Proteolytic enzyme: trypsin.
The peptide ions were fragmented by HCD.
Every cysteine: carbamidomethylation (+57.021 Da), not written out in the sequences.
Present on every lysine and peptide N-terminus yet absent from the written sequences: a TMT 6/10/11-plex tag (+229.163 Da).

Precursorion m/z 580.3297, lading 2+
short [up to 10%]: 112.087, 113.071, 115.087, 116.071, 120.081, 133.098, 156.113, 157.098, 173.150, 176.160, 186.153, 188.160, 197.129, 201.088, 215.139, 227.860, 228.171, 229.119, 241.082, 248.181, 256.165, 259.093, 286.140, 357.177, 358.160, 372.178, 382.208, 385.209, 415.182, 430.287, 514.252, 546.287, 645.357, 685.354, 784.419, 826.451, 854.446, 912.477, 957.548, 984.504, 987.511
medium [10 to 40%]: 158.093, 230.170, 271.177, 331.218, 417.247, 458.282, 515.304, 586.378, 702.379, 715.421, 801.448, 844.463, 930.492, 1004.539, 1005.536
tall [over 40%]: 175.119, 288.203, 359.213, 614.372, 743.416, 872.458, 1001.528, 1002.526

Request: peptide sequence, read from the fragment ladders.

At charge 2+, a precursor m/z of 580.3297 gives a neutral mass of 1158.645 Da.

Beginning at water plus a proton (19.018), read the y ions from the C-terminus:
y1 175.119: +156.101 = R
y2 288.203: +113.084 = L/I
y3 417.247: +129.044 = E
y4 546.287: +129.040 = E
y5 645.357: +99.070 = V
y6 702.379: +57.022 = G
y7 801.448: +99.069 = V
MH+ exceeds the last y ion by 358.20, corresponding to E with the terminal +229.16

b series, N-terminal residue first, counted from a proton (1.007):
b1 359.213: +358.206 = E with the terminal +229.16
b2 458.282: +99.069 = V
b3 515.304: +57.022 = G
b4 614.372: +99.068 = V
b5 743.416: +129.044 = E
b6 872.458: +129.042 = E
End of the b ladder to MH+ - H2O: 269.18 = a gap, perhaps L/I + R

The sequence assigned to this spectrum is EVGVEEIR, and its computed mass is 1158.645 Da. The steps do not tell L from I, so the letters chosen there are not shown by the ladders.

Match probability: 0.99
Ion assignments:
R-NH3 immonium	112.087
internal VG	157.098
y1-NH3	158.093
y1	175.119
internal VE	229.119
tag ion	230.170
internal EE-H2O	241.082
internal VGV	256.165
internal EE	259.093
y2-NH3	271.177
internal GVE	286.140
y2	288.203
a1	331.218
internal VEE	358.160
b1	359.213
internal EEI	372.178
internal VGVE	385.209
internal GVEE	415.182
y3	417.247
a2	430.287
b2	458.282
b3	515.304
y4	546.287
a4	586.378
b4	614.372
y5	645.357
y6-NH3	685.354
y6	702.379
a5	715.421
b5	743.416
y7-NH3	784.419
y7	801.448
a6	844.463
b6-H2O	854.446
b6	872.458